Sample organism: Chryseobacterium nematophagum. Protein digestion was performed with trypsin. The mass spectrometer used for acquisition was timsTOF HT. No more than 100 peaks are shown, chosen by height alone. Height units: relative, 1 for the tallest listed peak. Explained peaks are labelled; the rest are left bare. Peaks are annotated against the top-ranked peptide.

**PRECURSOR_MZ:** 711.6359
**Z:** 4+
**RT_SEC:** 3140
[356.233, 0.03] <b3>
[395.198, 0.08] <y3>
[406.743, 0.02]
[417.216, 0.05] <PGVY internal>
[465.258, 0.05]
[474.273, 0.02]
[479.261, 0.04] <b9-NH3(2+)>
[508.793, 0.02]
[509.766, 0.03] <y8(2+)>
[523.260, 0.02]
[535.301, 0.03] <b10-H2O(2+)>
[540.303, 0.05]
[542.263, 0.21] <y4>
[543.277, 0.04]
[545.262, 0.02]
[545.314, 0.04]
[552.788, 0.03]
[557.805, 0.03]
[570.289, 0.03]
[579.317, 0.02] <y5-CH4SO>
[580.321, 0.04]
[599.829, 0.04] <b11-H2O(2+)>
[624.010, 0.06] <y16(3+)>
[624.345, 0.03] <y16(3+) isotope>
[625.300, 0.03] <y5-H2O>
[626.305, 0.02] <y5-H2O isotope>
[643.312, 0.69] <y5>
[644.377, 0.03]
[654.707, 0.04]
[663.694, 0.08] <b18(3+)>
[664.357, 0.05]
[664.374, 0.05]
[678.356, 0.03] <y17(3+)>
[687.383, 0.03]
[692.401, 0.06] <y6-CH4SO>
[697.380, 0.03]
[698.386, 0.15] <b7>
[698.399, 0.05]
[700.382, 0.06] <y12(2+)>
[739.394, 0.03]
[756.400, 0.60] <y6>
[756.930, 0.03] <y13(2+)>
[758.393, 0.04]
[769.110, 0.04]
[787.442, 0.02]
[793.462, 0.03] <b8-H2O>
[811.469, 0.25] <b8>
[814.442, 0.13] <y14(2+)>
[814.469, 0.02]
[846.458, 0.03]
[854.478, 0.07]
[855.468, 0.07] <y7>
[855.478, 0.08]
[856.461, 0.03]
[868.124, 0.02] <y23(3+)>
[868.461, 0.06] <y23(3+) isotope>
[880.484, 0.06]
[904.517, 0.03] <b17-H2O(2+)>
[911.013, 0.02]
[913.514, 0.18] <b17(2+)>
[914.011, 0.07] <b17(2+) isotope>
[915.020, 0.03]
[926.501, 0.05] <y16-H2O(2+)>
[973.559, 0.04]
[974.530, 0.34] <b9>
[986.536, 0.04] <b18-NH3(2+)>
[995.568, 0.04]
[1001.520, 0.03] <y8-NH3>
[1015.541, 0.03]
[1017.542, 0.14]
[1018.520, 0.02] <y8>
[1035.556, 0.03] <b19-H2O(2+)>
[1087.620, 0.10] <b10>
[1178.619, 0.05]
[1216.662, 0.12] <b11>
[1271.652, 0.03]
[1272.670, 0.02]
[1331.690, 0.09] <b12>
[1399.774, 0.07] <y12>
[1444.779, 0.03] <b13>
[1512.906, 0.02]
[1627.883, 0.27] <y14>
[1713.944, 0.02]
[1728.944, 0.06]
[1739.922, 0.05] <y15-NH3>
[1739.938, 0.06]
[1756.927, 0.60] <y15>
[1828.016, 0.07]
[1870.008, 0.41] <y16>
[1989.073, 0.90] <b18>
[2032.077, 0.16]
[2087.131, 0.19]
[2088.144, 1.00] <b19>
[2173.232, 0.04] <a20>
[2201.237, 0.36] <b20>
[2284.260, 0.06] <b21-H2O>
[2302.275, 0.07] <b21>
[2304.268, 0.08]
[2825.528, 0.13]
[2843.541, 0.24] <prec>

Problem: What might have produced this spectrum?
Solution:
#1 IKNPSSALYLEDLKPGVYVITFTM[+15.9949]K (prob. 0.99)

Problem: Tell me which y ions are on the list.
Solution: y3, y4, y5, y6, y7, y8, y12, y13, y14, y15, y16, y17 and y23.

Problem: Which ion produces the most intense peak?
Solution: The ion b19 gives the peak at m/z 2088.144; it corresponds to the first 19 residues (IKNPSSALYLEDLKPGVYV), charge 1+.

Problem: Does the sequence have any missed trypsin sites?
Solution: n = 1; after K2.

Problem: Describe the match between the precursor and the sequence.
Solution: The m/z calculates to 711.6370, so the error is -1.6 ppm.